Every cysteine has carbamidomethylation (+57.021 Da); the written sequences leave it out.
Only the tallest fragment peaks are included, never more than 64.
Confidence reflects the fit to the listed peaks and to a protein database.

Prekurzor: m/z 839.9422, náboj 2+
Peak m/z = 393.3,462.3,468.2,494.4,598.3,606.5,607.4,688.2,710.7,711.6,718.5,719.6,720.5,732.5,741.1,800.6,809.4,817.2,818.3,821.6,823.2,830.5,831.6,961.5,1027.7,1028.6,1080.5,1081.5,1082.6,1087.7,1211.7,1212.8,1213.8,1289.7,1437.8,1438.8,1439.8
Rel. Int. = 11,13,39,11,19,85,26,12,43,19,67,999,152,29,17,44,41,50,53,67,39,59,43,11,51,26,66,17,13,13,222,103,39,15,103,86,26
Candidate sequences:
- (+26)-SQPEPSPVLSQLSQR (35%)
Precursor neutral mass: 1677.870 Da
Matched peaks: 468.2: b4 | 606.5: y11^2+ | 718.5: y6 | 719.6: y13^2+ | 732.5: b7-NH3 | 830.5: b8-H2O | 961.5: b9 | 1027.7: y9 | 1028.6: y9 isotope | 1211.7: y11 | 1212.8: y11 isotope | 1289.7: b12 | 1437.8: y13 | 1438.8: y13 isotope

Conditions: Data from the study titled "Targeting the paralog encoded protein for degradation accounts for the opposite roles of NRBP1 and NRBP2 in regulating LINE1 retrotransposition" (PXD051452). The sample was sourced from Homo sapiens. Sample details: strain: MCF-7; material: cells; extract: immunoprecipitate, in-gel trypsin digest. Digest: trypsin. Fragment masses are of low resolution, good to about 0.5 m/z.